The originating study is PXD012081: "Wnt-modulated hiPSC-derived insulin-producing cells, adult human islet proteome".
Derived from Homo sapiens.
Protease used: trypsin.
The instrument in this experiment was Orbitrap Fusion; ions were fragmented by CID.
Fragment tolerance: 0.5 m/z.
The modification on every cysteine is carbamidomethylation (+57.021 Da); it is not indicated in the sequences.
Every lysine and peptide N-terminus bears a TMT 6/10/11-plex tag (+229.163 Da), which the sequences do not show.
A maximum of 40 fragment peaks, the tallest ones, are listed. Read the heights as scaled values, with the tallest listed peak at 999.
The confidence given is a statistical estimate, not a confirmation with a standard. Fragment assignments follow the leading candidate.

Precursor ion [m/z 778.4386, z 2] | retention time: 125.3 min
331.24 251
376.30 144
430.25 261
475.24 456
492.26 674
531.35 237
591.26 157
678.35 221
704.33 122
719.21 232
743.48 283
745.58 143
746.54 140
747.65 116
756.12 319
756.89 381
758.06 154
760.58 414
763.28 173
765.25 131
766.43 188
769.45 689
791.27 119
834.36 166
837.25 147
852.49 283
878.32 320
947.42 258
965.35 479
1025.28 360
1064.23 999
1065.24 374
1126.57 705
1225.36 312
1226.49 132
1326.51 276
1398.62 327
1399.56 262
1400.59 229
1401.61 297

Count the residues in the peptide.
It contains 12 residues.

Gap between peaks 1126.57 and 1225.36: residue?
The difference is 98.79, which corresponds to valine (V), residue mass 99.07.

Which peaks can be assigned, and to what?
{"492.26": "y4", "591.26": "y5 +V", "704.33": "y6 +L", "791.27": "y7 +S", "878.32": "y8 +S", "1025.28": "y9 +F", "1126.57": "y10 +T", "1225.36": "y11 +V", "331.24": "b1 +T", "430.25": "b2 +V", "531.35": "b3 +T", "678.35": "b4 +F", "765.25": "b5 +S", "852.49": "b6 +S", "965.35": "b7 +L", "475.24": "y4-17", "834.36": "b6-18", "947.42": "b7-18", "769.45": "precursor-18(2+)", "1226.49": "y11 M+1"}

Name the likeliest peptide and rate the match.
TVTFSSLVPGYR
Certainty: 99%

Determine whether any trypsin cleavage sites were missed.
There are none.

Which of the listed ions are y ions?
y4, y5, y6, y7, y8, y9, y10 and y11.

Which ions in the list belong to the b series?
b1, b2, b3, b4, b5, b6 and b7.

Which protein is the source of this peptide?
1-phosphatidylinositol 4,5-bisphosphate phosphodiesterase eta-1 (PLCH1, Q4KWH8), residues 826 to 837.